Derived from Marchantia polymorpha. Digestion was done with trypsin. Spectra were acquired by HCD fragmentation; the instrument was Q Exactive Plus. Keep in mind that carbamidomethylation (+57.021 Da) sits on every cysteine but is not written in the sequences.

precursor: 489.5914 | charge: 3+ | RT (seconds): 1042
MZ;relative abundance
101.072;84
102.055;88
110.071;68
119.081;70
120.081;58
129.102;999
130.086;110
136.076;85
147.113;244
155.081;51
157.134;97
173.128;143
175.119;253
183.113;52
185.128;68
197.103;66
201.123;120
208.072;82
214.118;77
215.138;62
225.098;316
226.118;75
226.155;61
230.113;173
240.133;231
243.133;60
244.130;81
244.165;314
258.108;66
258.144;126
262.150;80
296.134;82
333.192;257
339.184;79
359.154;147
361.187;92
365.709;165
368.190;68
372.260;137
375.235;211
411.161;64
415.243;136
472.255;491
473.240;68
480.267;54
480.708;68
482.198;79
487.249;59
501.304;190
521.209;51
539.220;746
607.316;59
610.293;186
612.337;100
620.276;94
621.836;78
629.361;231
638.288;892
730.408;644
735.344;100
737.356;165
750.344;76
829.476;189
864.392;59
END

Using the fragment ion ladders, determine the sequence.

The precursor ion at m/z 489.5914 carries charge 3+, so its neutral mass is 1465.752 Da.

y series, reading in from the C-terminus, initial value water plus a proton (19.018):
y1 147.113: +128.095 = K
y2 244.165: +97.052 = P
y3 372.260: +128.095 = K
y4 501.304: +129.044 = E
y5 629.361: +128.057 = Q
y6 730.408: +101.047 = T
y7 829.476: +99.068 = V
What remains between the final y ion and the whole peptide (MH+)? 637.28 = unidentified residues

We read the b series from the N-terminus, starting from a proton (1.007):
b2 225.098: +224.091 = a gap that may be H + S (this step gives no order)
b3 296.134: +71.036 = A
b4 411.161: +115.027 = D
b5 482.198: +71.037 = A
b6 539.220: +57.022 = G
b7 638.288: +99.068 = V
b8 737.356: +99.068 = V

Combined: {224.091}ADAGVVTQEKPK. These steps give only the mass of each gap.

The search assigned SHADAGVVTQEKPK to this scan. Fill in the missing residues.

224.091 = SH (calculated 224.091)
Its calculated mass is 1465.753 Da, and the precursor gives 1465.752.

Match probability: 0.99
Matched peaks: Q immonium at 101.072; E immonium at 102.055; H immonium at 110.071; y1-H2O at 129.102; y1-NH3 at 130.086; y1 at 147.113; int. VT-CO at 173.128; int. VT-H2O at 183.113; a2 at 197.103; int. VT at 201.123; b2 at 225.098; y2-H2O at 226.155; int. TQ at 230.113; int. EK-H2O at 240.133; y2 at 244.165; int. QE at 258.108; int. EK at 258.144; b3 at 296.134; int. TQE at 359.154; y6++ at 365.709; y3 at 372.260; b4 at 411.161; y7++ at 415.243; b5 at 482.198; int. TQEK at 487.249; y4 at 501.304; b6-H2O at 521.209; b6 at 539.220; a7 at 610.293; y5-NH3 at 612.337; b7-H2O at 620.276; y12++ at 621.836; y5 at 629.361; b7 at 638.288; y6 at 730.408; b8 at 737.356; y7 at 829.476